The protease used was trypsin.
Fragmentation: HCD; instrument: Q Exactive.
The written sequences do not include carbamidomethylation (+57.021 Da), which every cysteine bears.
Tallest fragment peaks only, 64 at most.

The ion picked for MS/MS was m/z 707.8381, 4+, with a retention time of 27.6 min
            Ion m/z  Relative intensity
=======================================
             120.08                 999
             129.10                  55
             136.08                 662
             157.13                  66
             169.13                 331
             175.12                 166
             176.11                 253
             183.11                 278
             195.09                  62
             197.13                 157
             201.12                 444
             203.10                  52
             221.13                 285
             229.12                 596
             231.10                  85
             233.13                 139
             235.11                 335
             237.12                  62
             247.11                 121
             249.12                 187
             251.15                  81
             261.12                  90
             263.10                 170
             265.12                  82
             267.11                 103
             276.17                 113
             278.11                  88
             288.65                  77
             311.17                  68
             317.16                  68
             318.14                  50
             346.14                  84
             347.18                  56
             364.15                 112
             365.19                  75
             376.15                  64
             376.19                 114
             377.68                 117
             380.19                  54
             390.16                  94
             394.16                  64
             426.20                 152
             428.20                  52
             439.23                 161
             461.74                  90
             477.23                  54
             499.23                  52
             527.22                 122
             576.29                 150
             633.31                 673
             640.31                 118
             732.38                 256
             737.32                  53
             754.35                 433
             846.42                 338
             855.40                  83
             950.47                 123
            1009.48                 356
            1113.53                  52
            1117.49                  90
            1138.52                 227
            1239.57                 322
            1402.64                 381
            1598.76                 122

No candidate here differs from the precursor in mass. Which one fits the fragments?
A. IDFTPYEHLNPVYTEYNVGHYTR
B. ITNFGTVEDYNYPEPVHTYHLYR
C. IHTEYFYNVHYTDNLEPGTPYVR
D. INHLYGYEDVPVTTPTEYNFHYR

Pick A, IDFTPYEHLNPVYTEYNVGHYTR.

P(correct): 99%
Fragment matches:
y1 +R 175.12
y2 +T 276.17
y3 +Y 439.23
y4 +H 576.29
y4(2+) 288.65
y5 +G 633.31
y5(2+) 317.16
y6 +V 732.38
y7 +N 846.42
y8 +Y 1009.48
y9 +E 1138.52
y10 +T 1239.57
y11 +Y 1402.64
y13 +PV 1598.76
b2 +ID 229.12
b3 +F 376.19
b4 +T 477.23
a2 201.12
int. PV-28 169.13
int. GH 195.09
int. PV 197.13
int. TE-28 203.10
int. FT-28 221.13
int. TE 231.10
int. PY-28 233.13
int. DF-28 235.11
int. YT-28 237.12
int. YT-18 247.11
int. FT 249.12
int. HL 251.15
int. PY 261.12
int. DF 263.10
int. YT 265.12
int. EH 267.11
int. YN 278.11
int. NPV 311.17
int. DFT-18 346.14
int. DFT 364.15
int. HLN 365.19
int. YTE-18 376.15
int. EHL 380.19
int. PYE 390.16
int. YTE 394.16
int. PYEH 527.22
int. PYEHL 640.31
int. PYEHLN 754.35
immonium F 120.08
immonium Y 136.08